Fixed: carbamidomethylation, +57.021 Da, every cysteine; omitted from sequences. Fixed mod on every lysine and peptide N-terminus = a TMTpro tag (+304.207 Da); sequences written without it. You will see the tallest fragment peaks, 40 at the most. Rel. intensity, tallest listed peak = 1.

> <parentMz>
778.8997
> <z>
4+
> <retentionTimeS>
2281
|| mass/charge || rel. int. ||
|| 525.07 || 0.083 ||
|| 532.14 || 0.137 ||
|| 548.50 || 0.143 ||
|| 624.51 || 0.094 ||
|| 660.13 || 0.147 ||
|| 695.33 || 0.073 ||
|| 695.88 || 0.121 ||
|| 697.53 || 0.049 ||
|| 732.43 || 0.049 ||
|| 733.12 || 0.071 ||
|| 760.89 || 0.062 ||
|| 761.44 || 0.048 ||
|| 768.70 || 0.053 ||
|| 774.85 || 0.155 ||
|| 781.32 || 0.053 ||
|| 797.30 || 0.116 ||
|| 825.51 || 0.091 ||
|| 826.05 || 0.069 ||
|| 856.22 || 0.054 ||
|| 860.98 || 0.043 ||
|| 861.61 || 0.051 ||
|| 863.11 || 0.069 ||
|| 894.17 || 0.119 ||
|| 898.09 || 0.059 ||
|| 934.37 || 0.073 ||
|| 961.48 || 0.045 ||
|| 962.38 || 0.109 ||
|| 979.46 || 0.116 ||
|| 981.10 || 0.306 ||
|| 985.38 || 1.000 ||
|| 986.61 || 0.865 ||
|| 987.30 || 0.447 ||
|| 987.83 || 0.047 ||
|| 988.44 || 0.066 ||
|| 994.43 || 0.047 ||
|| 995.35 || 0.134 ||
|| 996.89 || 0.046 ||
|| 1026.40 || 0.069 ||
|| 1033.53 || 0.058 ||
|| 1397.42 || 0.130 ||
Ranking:
1) EEREAEAQAAMEANSEGSLTRPK	99%
PTMs: only the fixed ones; Elemental formula: C116[13C]14H216N34[15N]4O47S; Precursor error: -1.8 ppm; Intensity explained: 19%; Cleavages seen: 10 of 22; Source protein: Complexin-1 (Cplx1, P63040); Location: 76-98
Labelled peaks: b6++ 525.07; y2 548.50; b8++ 624.51; b9++ 660.13; b10++ 695.33; b11++ 760.89; y12++ 797.30; b12++ 825.51; b13++ 860.98; y22+++ 894.17; y14++ 898.09; b15++ 961.48

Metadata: The analysed material came from Mus musculus. Cryopulverized cerebellum lysed by sonication, DTT/CAA, SP3 cleanup and on-bead Trypsin/LysC digestion; TMTpro labeling and high pH reverse phase fractionation; EASY-nLC 1200, 50 cm EASY-Spray column, Orbitrap Eclipse with MS2, SPS-MS3 or RTS-MS3 acquisition. Conditions of this sample: material: cerebellum; tmt mix: wild type and Fmr1 knockout. The sample was digested using trypsin. The mass spectrometer used was Orbitrap Eclipse, with HCD as the fragmentation method. Low-resolution MS/MS; allow 0.5 m/z on fragment masses.